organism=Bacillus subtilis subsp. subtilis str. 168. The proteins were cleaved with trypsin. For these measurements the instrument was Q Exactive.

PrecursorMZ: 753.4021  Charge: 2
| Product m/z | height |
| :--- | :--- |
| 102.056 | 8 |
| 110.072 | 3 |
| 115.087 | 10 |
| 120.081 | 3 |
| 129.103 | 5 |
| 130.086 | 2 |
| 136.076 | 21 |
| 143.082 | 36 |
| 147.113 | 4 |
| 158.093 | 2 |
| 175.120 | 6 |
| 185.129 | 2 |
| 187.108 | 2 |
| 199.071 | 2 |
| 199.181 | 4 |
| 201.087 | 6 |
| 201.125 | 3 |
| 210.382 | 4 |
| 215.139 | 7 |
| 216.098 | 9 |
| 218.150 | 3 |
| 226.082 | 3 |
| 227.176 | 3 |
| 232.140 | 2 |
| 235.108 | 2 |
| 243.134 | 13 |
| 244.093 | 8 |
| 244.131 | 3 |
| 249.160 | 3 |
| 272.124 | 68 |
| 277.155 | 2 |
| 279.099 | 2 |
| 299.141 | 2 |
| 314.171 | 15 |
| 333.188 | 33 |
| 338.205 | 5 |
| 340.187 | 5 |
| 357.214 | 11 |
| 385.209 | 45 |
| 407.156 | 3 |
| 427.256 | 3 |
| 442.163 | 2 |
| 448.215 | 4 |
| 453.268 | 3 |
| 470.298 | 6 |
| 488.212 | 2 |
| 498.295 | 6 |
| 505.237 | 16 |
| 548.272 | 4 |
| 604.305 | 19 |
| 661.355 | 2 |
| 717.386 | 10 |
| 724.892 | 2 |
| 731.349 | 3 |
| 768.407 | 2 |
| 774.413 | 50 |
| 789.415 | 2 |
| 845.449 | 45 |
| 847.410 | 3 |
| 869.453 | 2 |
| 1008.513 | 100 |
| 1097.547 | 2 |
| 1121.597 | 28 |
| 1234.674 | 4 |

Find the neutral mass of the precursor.
Taking the proton mass 1.00728 off the m/z and then multiplying by 2 gives 1504.790 Da.

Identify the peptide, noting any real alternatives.
AAELIYAGIVGDTGR, confident, 99%

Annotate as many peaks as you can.
175.120 y1, 232.140 y2, 333.188 y3, 448.215 y4, 505.237 y5, 604.305 y6, 717.386 y7, 774.413 y8, 845.449 y9, 1008.513 y10, 1121.597 y11, 1234.674 y12, 143.082 b2, 272.124 b3, 385.209 b4, 498.295 b5, 661.355 b6, 789.415 b8, 158.093 y1-NH3, 488.212 y5-NH3, 115.087 a2, 244.131 a3, 357.214 a4, 470.298 a5, 199.181 internal LI-CO, 201.087 internal AE, 215.139 internal EL-CO, 227.176 internal LI, 235.108 internal YA, 243.134 internal EL, 249.160 internal IY-CO, 277.155 internal IY, 314.171 internal AEL, 427.256 internal AELI, 102.056 Imm-E, 136.076 Imm-Y

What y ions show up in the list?
y1, y2, y3, y4, y5, y6, y7, y8, y9, y10, y11 and y12.